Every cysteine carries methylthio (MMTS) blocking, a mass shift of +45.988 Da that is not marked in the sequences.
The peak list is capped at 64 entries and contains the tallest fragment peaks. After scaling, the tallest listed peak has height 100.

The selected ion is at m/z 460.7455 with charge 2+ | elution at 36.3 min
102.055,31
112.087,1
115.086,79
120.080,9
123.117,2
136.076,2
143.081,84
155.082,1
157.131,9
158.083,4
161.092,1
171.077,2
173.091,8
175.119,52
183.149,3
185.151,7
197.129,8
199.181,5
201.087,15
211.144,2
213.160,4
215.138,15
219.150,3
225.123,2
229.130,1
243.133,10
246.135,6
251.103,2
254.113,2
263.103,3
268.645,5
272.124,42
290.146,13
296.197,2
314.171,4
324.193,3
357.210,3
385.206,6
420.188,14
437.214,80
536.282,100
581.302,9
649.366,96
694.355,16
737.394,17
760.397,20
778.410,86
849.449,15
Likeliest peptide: AAELVFDR
Confidence: almost certain, 99%
Modified residues: none
Calculated mass: 919.4763 Da
Precursor mass error: +0.1 ppm
Backbone bonds with an ion: 7 of 7
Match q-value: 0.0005
Measured neutral mass: 919.476 Da
Termini: one end was not made by the enzyme
Fragment matches: y4 at 536.28, y5 at 649.37, y6 at 778.41, b2 at 143.08, y3 at 437.21, a2 at 115.09, y1 at 175.12, b3 at 272.12, immonium E at 102.06, y6-H2O at 760.40, internal EL-CO at 215.14, internal AE at 201.09, y7 at 849.45, y3-NH3 at 420.19, y2 at 290.15, internal EL at 243.13, immonium F at 120.08, internal AE-CO at 173.09, b4 at 385.21, y4++ at 268.65, internal LV at 213.16, internal AEL at 314.17, a4 at 357.21, internal FD at 263.10, internal EL-H2O at 225.12, b3-H2O at 254.11, immonium R-NH3 at 112.09

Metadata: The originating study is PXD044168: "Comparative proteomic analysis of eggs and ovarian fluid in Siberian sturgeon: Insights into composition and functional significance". The specimen is from Acipenser baerii. Comparative proteomic study of eggs and ovarian fluid collected from the same five hormonally stimulated Siberian sturgeon females in the spawning season. The aim was to characterise the protein composition of both materials and identify differentially abundant proteins and their functions. For digestion, trypsin was used. MS used: Orbitrap Exploris 480.